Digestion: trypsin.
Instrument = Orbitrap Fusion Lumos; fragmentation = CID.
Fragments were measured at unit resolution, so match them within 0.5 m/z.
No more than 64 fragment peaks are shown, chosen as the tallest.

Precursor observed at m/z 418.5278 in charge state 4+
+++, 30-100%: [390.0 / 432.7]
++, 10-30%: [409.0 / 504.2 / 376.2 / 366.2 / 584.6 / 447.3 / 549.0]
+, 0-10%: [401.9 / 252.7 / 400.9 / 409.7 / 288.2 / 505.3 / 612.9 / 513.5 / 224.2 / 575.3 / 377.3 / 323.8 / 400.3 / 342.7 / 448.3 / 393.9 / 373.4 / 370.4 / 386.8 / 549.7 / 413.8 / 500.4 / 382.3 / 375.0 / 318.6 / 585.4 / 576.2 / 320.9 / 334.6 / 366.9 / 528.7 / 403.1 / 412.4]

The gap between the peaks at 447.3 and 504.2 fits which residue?
The distance between the peaks is 56.9, which fits the residue mass of glycine (G), 57.0.

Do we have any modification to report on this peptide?
Yes, specifically a TMT 6/10/11-plex tag on K2, a TMT 6/10/11-plex tag on K3 and a TMT 6/10/11-plex tag on K11.

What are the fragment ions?
224.2 [y2++], 252.7 [y3++], 288.2 [y4++], 323.8 [y5++], 366.2 [b7+++], 376.2 [y1+], 377.3 [y1+ iso1], 390.0 [b8+++], 393.9 [b3++], 409.0 [b9+++], 432.7 [b10+++], 447.3 [y2+], 448.3 [y2+ iso1], 504.2 [y3+], 505.3 [y3+ iso1], 513.5 [b6++], 549.0 [b7++], 575.3 [y4+], 576.2 [y4+ iso1], 584.6 [b8++]

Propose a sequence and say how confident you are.
1. AK(+229.16)K(+229.16)PAAAAGAK(+229.16) | confident